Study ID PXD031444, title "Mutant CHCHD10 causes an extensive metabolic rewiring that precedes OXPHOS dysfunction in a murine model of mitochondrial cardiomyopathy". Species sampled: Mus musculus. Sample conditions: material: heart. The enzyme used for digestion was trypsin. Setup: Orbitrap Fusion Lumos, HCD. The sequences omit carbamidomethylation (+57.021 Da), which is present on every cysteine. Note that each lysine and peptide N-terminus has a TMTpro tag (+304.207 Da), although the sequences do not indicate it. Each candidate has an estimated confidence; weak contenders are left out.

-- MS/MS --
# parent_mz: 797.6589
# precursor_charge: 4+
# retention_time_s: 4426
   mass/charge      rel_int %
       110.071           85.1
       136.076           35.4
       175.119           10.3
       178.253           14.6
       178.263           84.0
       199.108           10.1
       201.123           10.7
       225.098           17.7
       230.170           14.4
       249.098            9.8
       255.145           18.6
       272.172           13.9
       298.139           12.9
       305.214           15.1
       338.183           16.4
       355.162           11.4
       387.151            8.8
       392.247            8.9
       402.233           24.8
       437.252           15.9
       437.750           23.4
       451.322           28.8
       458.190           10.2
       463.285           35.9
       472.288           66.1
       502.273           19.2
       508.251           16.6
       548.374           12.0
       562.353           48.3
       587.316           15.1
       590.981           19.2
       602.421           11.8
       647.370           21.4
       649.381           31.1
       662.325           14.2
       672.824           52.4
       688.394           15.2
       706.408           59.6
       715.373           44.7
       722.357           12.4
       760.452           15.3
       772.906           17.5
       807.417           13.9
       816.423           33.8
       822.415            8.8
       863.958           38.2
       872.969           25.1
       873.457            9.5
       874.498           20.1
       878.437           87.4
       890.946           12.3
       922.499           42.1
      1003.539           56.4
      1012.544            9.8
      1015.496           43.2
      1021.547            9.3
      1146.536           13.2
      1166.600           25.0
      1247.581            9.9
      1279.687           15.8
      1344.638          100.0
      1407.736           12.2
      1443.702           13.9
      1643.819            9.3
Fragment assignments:
- y1 +R, 175.12
- y2 +P, 272.17
- y4 +SL, 472.29
- y5 +D, 587.32
- y6 +Q, 715.37
- y7 +Y, 878.44
- y8 +H, 1015.50
- y8^2, 508.25
- y9 +M, 1146.54
- y10 +T, 1247.58
- y11 +P, 1344.64
- y11^2, 672.82
- y12 +V, 1443.70
- y12^2, 722.36
- y14 +SI, 1643.82
- y14^2, 822.42
- y15^2 +H, 890.95
- b1 +S, 392.25
- b2 +A, 463.29
- b3 +V, 562.35
- b4 +S, 649.38
- b5 +G, 706.41
- b7 +PA, 874.50
- b8 +E, 1003.54
- b9 +Y, 1166.60
- b10 +L, 1279.69
- b11 +Q, 1407.74
- b12^2 +H, 772.91
- b13^2 +S, 816.42
- b14^2 +I, 872.97
- b15^2 +V, 922.50
- b17^2 +PT, 1021.55
- y2-NH3, 255.15
- b5-H2O, 688.39
- b13-H2O^2, 807.42
- b14-H2O^2, 863.96
- b17-H2O^2, 1012.54
- internal-PT, 199.11
- internal-SI, 201.12
- internal-HS, 225.10
- internal-PAE, 298.14
- internal-HSI, 338.18
- internal-GPAE, 355.16
- internal-HSIV, 437.25
- Imm-H, 110.07
- Imm-Y, 136.08
- whole tag, 305.21
Top hit: SAVSGPAEYLQHSIVPTMHYQDSLPR
Chance of being right: 99%
Precursor mass error: -0.9 ppm
Explained intensity: 79%
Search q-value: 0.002
From protein: Carnitine O-palmitoyltransferase 2, mitochondrial (Cpt2, P52825)
Location: 26-51
Species: Mus musculus
Precursor neutral mass: 3186.606 Da
Order not shown by the fragments: P6-A7, S23-L24